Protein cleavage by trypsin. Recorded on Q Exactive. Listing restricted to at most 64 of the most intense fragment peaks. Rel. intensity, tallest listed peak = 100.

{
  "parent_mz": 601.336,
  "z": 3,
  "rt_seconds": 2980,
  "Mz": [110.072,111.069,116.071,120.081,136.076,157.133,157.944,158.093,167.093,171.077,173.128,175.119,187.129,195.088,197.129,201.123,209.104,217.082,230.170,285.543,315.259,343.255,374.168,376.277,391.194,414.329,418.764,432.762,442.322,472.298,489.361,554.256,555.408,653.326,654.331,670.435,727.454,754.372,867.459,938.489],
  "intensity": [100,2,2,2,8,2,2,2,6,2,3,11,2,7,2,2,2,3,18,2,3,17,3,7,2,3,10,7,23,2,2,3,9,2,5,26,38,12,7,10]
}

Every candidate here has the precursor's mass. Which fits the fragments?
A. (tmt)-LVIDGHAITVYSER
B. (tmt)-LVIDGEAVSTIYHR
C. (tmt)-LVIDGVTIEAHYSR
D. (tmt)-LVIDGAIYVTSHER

(tmt)-LVIDGHAITVYSER (A).

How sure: 99%
Assigned peaks:
- 110.072: imm(H)
- 136.076: imm(Y)
- 158.093: y_1-NH3
- 167.093: internal GH-CO
- 173.128: internal TV-CO
- 175.119: y_1
- 195.088: internal GH
- 201.123: internal TV
- 209.104: internal HA
- 217.082: internal SE
- 230.170: tag ion
- 315.259: a_1
- 343.255: b_1
- 374.168: y_3-NH3
- 391.194: y_3
- 414.329: a_2
- 432.762: b_6²⁺
- 442.322: b_2
- 554.256: y_4
- 555.408: b_3
- 653.326: y_5
- 670.435: b_4
- 727.454: b_5
- 754.372: y_6
- 867.459: y_7
- 938.489: y_8